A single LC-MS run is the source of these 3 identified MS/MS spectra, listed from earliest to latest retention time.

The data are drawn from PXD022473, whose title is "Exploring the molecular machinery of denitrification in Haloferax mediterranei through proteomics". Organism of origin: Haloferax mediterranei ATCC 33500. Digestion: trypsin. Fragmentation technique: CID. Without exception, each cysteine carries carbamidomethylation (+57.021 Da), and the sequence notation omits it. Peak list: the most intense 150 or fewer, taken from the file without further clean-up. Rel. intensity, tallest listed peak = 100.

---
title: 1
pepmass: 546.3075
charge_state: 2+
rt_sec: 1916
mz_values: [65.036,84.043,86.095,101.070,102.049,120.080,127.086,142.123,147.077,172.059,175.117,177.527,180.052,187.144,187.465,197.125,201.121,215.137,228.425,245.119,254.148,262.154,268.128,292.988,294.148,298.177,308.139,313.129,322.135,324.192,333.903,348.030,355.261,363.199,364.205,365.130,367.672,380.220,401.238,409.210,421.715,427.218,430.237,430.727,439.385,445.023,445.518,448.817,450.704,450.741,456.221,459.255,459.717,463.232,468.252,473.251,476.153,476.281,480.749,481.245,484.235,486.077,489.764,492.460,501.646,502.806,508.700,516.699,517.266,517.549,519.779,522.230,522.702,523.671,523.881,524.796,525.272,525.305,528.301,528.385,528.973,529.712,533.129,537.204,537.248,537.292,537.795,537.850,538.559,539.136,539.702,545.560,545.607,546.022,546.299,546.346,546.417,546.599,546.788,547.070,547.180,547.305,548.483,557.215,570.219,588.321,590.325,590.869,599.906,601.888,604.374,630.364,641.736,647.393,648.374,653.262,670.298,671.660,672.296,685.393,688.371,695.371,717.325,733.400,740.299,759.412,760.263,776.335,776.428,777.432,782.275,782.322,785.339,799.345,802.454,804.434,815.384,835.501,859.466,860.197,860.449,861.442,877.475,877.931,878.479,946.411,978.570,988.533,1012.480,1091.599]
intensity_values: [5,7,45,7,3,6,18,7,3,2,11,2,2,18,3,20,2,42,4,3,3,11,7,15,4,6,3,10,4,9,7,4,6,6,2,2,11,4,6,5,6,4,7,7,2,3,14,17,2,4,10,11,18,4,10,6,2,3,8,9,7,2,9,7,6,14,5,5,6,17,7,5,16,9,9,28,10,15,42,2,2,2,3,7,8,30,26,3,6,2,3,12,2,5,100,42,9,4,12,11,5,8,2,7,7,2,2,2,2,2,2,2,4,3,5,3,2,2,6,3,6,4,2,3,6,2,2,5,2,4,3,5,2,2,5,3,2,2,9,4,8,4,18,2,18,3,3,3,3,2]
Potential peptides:
#1 LTTEK[Carbamyl]LTSR, probability 0.90
PTMs: carbamylation on K5
Molecular formula: C45H82N14O17
Error: +2.0 ppm
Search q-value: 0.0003
Residues whose order the peaks leave open: none
What each peak is: 86.095 = imm. L/I | 175.117 = y1 | 187.144 = a2 | 197.125 = b2-H2O | 215.137 = b2 | 262.154 = y2 | 298.177 = b3-H2O | 324.192 = y5++ | 363.199 = y3 | 364.205 = y3 M+1 | 427.218 = b4-H2O | 430.237 = y7-H2O++ | 430.727 = y7-NH3++ | 450.741 = b8-NH3++ | 459.255 = b8++ | 476.281 = y4 | 481.245 = y8-NH3++ | 489.764 = y8++ | 537.292 = p-H2O++ | 537.795 = p-H2O++ M+1 | 630.364 = y5-NH3 | 647.393 = y5 | 759.412 = y6-NH3 | 776.428 = y6 | 859.466 = y7-H2O | 860.449 = y7-NH3 | 877.475 = y7 | 878.479 = y7 M+1 | 1091.599 = p

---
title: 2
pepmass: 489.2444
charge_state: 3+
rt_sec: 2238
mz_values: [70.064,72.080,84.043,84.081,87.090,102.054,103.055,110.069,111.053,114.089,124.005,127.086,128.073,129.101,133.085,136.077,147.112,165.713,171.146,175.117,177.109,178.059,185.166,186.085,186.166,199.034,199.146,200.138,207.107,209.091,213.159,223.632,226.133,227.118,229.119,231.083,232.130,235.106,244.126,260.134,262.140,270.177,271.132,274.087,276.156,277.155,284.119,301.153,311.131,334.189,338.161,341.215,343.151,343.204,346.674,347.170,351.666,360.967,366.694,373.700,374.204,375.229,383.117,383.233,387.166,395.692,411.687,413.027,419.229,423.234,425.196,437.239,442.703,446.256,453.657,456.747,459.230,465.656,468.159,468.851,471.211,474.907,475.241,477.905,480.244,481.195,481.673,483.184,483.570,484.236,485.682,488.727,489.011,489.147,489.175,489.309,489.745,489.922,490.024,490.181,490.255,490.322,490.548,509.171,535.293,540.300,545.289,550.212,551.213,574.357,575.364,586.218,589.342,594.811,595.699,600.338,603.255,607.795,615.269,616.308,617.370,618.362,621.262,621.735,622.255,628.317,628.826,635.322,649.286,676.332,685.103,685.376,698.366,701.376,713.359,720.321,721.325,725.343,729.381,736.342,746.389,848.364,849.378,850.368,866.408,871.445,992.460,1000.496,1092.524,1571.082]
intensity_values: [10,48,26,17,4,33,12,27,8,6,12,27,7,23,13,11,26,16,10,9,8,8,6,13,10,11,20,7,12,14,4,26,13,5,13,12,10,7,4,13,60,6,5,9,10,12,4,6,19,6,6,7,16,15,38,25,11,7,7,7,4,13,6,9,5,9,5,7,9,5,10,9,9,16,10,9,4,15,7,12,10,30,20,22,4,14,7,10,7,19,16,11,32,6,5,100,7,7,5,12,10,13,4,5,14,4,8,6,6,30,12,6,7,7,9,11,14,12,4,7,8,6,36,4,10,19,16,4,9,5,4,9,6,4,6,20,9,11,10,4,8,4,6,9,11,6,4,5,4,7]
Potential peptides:
#1 AYRDDVEK[Carbamyl]AIDK, probability 0.90
PTMs: carbamylation on K8
Molecular formula: C62H100N18O23
Error: -6.5 ppm
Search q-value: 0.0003
Residues whose order the peaks leave open: A1-Y2, R3-D5
What each peak is: 72.080 = imm. V | 84.043 = imm. E-H2O | 84.081 = imm. K-NH3 | 102.054 = imm. E | 129.101 = y1-H2O | 136.077 = imm. Y | 147.112 = y1 | 223.632 = y4++ | 235.106 = b2 | 244.126 = y2-H2O | 262.140 = y2 | 311.131 = b5++ | 351.666 = b6-H2O++ | 373.700 = y6++ | 374.204 = y6++ M+1 | 375.229 = y3 | 423.234 = y7++ | 425.196 = b7++ | 446.256 = y4 | 483.570 = p-NH3+++ | 600.338 = y5-NH3 | 603.255 = b5-H2O | 607.795 = y10-NH3++ | 616.308 = y10++ | 617.370 = y5 | 621.262 = b5 | 720.321 = b6 | 721.325 = b6 M+1 | 729.381 = y6-NH3 | 746.389 = y6 | 849.378 = b7

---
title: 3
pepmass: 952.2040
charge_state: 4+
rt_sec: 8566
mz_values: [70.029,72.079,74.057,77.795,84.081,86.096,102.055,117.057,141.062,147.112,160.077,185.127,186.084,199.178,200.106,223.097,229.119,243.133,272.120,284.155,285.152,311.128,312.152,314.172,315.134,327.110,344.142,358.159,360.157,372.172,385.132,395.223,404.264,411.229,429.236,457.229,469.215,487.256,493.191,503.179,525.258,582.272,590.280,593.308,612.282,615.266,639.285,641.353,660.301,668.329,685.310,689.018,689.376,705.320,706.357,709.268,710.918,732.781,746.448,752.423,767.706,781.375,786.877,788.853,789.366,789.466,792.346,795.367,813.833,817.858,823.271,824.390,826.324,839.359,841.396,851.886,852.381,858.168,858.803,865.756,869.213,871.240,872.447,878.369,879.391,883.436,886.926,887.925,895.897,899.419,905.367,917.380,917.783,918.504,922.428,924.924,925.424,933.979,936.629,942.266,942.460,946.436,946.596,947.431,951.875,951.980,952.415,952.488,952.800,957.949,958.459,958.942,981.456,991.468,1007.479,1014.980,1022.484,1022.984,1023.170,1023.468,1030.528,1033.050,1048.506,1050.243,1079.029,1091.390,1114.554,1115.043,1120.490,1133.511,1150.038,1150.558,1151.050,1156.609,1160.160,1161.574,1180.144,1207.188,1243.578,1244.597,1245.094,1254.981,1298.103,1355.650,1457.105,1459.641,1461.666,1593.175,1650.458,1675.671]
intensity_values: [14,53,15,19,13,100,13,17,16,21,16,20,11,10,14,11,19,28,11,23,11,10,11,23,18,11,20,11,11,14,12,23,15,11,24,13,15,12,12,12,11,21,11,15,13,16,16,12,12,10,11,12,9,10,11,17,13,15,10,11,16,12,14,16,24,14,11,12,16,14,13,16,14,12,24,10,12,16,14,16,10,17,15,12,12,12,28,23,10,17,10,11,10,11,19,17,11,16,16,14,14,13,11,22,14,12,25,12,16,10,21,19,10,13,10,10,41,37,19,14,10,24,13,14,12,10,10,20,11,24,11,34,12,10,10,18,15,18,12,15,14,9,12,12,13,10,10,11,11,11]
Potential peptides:
#1 LDEVYEELEAQGEAALEAAAEIMAEHGVDAETMLR via the M+2 peak, probability 0.85
#2 something else, probability 0.15
PTMs: none
Molecular formula: C161H255N41O61S2
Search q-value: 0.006
Residues whose order the peaks leave open: L1-D2, Y5-E7, A10-E13, A20-E21, M23-R35
What each peak is: 72.079 = imm. V | 86.096 = imm. L/I | 102.055 = imm. E | 229.119 = b2 | 314.172 = int(LEA) | 358.159 = b3 | 429.236 = a4 | 457.229 = b4 | 786.877 = y14++ | 878.369 = b7 | 886.926 = y16++ | 922.428 = y17++ | 947.431 = p-NH3++++ | 957.949 = y18++ | 958.459 = y18++ M+1 | 991.468 = b8 | 1022.484 = y19++ | 1022.984 = y19++ M+1 | 1079.029 = y20++ | 1114.554 = y21++ | 1120.490 = b9 | 1150.038 = y22++ | 1298.103 = y25-H2O++ | 1459.641 = y13